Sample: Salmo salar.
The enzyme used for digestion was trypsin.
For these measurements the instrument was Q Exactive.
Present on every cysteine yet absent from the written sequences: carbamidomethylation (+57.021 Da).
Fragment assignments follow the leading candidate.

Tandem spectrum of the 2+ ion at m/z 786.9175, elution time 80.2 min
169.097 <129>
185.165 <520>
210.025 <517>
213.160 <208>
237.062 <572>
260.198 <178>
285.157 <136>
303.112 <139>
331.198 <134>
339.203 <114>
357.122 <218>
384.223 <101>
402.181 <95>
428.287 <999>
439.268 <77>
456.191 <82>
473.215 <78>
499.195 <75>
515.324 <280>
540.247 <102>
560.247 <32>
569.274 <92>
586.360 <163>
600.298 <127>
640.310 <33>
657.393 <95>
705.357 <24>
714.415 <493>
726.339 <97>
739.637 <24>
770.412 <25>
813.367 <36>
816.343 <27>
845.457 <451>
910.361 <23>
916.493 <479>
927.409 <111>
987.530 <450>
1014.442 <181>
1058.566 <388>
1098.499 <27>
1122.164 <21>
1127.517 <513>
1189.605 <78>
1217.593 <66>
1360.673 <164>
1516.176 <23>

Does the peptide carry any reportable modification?
No.

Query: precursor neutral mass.
In daltons, 1571.820, from (m/z − 1.00728) × 2.

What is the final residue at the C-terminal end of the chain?
Lysine, i.e. K.

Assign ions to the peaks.
260.20 [y2]; 428.29 [y4]; 515.32 [y5]; 586.36 [y6]; 657.39 [y7]; 714.42 [y8]; 845.46 [y9]; 916.49 [y10]; 987.53 [y11]; 1058.57 [y12]; 1189.61 [y13]; 1360.67 [y15]; 213.16 [b2]; 384.22 [b4]; 569.27 [b6-NH3]; 640.31 [b7-NH3]; 185.17 [a2]; 169.10 [int(PA)]; 285.16 [int(IGN)]; 303.11 [int(GNM)]

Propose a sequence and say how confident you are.
VIGNMAAAMGAASPALK [0.99]